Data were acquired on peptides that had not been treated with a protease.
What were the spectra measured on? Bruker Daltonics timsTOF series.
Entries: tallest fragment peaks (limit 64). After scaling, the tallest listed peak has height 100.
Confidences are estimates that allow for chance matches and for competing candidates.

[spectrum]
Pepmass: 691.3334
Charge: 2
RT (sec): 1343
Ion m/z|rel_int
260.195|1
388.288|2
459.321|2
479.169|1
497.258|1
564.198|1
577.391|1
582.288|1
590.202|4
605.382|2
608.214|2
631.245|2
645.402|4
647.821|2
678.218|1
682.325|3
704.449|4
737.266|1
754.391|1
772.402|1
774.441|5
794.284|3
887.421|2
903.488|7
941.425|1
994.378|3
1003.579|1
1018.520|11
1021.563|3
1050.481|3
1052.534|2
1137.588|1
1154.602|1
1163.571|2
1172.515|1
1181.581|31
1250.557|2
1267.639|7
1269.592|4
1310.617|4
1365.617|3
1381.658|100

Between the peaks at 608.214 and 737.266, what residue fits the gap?
The difference is 129.052, which corresponds to glutamate (E), residue mass 129.043.

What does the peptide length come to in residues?
Length: 11 residues.

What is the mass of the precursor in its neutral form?
First m/z − 1.00728, then × 2: 1380.652 Da.

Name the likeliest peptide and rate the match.
AEYDEEWAKKI
Probability correct: 99%

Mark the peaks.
{"y2": 260.195, "y3": 388.288, "y4": 459.321, "b4": 479.169, "y9-H2O++": 582.288, "b5-H2O": 590.202, "b5": 608.214, "y5": 645.402, "precursor-H2O++": 682.325, "b6": 737.266, "y6": 774.441, "y7": 903.488, "b8": 994.378, "y8": 1018.520, "y9-H2O": 1163.571, "y9": 1181.581, "b10": 1250.557, "y10": 1310.617, "precursor": 1381.658}